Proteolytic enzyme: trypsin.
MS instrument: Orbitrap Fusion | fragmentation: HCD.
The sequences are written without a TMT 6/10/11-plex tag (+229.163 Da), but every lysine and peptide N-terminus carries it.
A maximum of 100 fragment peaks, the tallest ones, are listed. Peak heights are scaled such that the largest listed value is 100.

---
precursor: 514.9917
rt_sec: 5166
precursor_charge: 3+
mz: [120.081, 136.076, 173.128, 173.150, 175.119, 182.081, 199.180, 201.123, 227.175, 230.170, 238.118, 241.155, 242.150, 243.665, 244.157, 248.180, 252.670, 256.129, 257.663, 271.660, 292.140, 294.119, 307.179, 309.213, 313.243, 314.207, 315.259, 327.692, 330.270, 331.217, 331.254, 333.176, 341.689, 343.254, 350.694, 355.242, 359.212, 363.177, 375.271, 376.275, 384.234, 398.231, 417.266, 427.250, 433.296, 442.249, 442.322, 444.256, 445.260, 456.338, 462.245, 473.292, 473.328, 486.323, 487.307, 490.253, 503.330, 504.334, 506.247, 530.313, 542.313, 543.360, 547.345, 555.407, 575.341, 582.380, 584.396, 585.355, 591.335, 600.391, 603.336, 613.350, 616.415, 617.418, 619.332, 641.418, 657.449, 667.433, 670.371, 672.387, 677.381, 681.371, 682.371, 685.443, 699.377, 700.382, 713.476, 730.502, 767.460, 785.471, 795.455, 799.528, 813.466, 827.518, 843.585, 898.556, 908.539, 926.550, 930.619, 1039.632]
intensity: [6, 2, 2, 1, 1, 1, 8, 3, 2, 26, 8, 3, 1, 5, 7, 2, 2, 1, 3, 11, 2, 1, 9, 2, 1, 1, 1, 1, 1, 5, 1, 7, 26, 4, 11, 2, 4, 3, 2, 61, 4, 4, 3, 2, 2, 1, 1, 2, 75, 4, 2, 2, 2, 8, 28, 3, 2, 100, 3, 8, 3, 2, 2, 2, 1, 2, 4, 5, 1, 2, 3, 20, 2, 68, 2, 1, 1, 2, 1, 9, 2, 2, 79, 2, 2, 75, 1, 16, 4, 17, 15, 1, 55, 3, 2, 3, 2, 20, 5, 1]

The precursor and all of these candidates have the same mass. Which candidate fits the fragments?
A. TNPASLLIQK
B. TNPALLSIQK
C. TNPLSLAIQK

Selected: A, TNPASLLIQK. Matching the b and y ions to the spectrum gives 16 for A, 12 for B and 10 for C.

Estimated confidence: near certain, 99%
Ions assigned: 376.275 -> y1; 504.334 -> y2; 252.670 -> y2²⁺; 617.418 -> y3; 309.213 -> y3²⁺; 730.502 -> y4; 843.585 -> y5; 930.619 -> y6; 331.217 -> b1; 445.260 -> b2; 542.313 -> b3; 613.350 -> b4; 700.382 -> b5; 813.466 -> b6; 926.550 -> b7; 1039.632 -> b8; 486.323 -> y2-H2O; 487.307 -> y2-NH3; 244.157 -> y2-NH3²⁺; 600.391 -> y3-NH3; 713.476 -> y4-NH3; 427.250 -> b2-H2O; 682.371 -> b5-H2O; 795.455 -> b6-H2O; 908.539 -> b7-H2O; 417.266 -> a2; 585.355 -> a4; 672.387 -> a5; 785.471 -> a6; 898.556 -> a7; 173.128 -> SL-CO internal; 199.180 -> LL-CO internal; 201.123 -> SL internal; 227.175 -> LL internal; 238.118 -> PAS-H2O internal; 242.150 -> IQ internal; 256.129 -> PAS internal; 314.207 -> SLL internal; 230.170 -> whole tag